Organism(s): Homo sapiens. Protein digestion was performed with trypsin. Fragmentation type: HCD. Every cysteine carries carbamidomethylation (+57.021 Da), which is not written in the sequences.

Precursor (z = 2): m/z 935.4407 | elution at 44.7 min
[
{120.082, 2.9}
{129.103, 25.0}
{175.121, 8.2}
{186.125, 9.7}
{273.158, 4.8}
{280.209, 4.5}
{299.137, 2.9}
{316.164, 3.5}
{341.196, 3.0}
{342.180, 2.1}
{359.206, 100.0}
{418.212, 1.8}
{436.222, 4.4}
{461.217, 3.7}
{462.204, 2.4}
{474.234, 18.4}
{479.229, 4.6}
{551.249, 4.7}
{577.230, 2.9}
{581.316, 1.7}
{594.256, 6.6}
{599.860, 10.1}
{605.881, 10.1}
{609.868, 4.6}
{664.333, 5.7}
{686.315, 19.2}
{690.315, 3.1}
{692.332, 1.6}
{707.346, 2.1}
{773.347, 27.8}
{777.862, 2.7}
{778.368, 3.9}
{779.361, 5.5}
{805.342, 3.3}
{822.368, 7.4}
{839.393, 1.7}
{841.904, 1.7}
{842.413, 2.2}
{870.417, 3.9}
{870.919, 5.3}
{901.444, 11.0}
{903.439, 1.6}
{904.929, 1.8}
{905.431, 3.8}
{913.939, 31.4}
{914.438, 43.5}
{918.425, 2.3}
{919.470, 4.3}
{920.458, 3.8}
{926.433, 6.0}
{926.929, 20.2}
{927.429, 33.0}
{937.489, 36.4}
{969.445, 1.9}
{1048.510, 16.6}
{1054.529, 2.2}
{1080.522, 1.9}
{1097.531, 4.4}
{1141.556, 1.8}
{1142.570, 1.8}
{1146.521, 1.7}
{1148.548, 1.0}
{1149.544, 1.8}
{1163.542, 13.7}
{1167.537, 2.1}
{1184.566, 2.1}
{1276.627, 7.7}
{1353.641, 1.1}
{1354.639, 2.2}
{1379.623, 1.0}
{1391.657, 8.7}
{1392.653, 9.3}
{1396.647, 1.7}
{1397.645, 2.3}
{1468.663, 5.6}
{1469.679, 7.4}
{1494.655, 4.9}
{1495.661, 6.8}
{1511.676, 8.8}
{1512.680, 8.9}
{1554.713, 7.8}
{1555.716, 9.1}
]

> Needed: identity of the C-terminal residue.
Arginine (R).

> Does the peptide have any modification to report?
Yes, as follows: carbamylation on the N-terminus.

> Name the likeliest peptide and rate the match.
(+43.01)-SGKYDLDFKSPDDPSR [99%]

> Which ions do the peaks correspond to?
Imm-F 120.08, y1 175.12, internal GK 186.13, b3-NH3 299.14, b3 316.16, y3-H2O 341.20, y3-NH3 342.18, y3 359.21, b4-H2O 461.22, b4-NH3 462.20, y4 474.23, b4 479.23, b5-NH3 577.23, b5 594.26, y6 686.32, b6-NH3 690.32, b6 707.35, y7 773.35, y13²⁺ 777.86, y13²⁺ M+1 778.37, b7-NH3 805.34, b7 822.37, y14²⁺ 841.90, y14²⁺ M+1 842.41, y15²⁺ 870.42, y15²⁺ M+1 870.92, y8 901.44, prec-H2O²⁺ 926.43, prec-NH3²⁺ 926.93, prec-NH3²⁺ M+1 927.43, b8 969.45, y9 1048.51, b9 1097.53, y10-NH3 1146.52, y10 1163.54, b10-NH3 1167.54, b10 1184.57, y11 1276.63, b12-NH3 1379.62, y12 1391.66, y12 M+1 1392.65, b12 1396.65, b12 M+1 1397.65, b13-NH3 1494.66, b13-NH3 M+1 1495.66, b13 1511.68, b13 M+1 1512.68, y13 1554.71, y13 M+1 1555.72

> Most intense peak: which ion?
The annotation at m/z 359.206 is y3, which stands for the last 3 residues (PSR), charge 1+.

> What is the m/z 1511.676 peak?
m/z 1511.676: b13, the first 13 residues (SGKYDLDFKSPDD), charge 1+.

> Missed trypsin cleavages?
Missed after K3 and K9; count 2.

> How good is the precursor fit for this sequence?
The theoretical value, m/z 935.4343, yields a relative error of +6.8 ppm.